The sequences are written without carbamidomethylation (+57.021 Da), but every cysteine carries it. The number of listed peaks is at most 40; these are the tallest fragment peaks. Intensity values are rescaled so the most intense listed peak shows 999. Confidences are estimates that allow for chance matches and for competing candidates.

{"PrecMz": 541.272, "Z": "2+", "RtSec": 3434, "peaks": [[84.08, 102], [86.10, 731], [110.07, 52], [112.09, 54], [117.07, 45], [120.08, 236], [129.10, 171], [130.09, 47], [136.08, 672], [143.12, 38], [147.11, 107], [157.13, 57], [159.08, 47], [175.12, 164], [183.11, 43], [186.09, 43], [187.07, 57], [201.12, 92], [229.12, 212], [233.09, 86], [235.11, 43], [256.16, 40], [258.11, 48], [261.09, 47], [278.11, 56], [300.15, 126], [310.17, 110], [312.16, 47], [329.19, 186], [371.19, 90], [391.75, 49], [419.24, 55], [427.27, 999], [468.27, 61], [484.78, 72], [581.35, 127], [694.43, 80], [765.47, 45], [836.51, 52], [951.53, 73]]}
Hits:
- YNFSFLYK - 0.99
Theoretical neutral mass: 1080.5280 Da
Bond coverage: 4 of 7
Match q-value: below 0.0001
Neutral mass: 1080.529 Da
Peaks accounted for: y1 (147.11); y2 (310.17); y5^2+ (329.19); b2 (278.11); y1-H2O (129.10); y1-NH3 (130.09); b2-NH3 (261.09); internal-FS (235.11); imm. K-NH3 (84.08); imm. L/I (86.10); imm. F (120.08); imm. Y (136.08)

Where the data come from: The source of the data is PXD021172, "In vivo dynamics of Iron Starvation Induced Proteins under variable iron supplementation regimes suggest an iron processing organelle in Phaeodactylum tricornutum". The sample derives from Phaeodactylum tricornutum. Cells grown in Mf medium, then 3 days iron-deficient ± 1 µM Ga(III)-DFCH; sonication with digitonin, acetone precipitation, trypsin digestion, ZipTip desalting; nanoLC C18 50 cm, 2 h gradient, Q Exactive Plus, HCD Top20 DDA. Conditions of this sample: material: cells. Protease for the digest: trypsin. Data acquired on Q Exactive Plus.